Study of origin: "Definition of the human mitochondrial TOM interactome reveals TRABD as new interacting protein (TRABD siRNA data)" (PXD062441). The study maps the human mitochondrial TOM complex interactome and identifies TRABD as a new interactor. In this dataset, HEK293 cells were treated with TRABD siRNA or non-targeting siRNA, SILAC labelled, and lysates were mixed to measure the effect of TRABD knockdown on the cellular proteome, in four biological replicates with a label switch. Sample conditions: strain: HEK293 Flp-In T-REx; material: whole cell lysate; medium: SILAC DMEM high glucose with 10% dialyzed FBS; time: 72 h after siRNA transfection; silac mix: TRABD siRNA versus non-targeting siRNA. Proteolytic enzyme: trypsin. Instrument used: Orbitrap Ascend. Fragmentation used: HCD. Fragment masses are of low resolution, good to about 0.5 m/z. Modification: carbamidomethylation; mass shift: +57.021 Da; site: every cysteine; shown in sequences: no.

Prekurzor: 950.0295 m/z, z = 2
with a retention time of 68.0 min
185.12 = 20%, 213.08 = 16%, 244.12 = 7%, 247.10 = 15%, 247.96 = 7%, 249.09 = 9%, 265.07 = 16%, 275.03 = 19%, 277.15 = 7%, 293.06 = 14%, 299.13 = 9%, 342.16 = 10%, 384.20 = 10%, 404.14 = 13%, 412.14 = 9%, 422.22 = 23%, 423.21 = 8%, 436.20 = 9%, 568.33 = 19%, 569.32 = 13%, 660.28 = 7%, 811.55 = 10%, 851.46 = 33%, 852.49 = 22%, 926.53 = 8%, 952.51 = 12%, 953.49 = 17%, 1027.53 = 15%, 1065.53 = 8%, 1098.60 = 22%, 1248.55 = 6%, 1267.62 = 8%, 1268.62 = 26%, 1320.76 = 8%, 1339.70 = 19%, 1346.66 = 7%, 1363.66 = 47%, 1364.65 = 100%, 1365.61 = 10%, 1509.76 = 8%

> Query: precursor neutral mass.
M = (m/z − 1.00728) × 2 = 1898.044 Da.

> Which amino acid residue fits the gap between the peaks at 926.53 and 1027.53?
For a gap of 101.00, the match is threonine (T), with residue mass 101.05.

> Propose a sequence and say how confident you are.
LYIGLAGLATDVQTVAQR(+10) (99%)

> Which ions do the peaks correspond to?
1268.62 = y12, 1098.60 = y10, 185.12 = y1, 1339.70 = y13, 1027.53 = y9, 384.20 = y3, 811.55 = y7, 249.09 = a2, 926.53 = y8, 1509.76 = y15, 277.15 = b2, 660.28 = a7

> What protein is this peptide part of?
Proteasome subunit beta type-3 (PSMB3, P49720), residues 49 to 66.

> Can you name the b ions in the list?
b2.

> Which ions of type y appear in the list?
y1, y3, y7, y8, y9, y10, y12, y13 and y15.

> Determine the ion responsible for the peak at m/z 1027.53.
That peak, m/z 1027.53, is y9: the last 9 residues (TDVQTVAQR), charge 1+.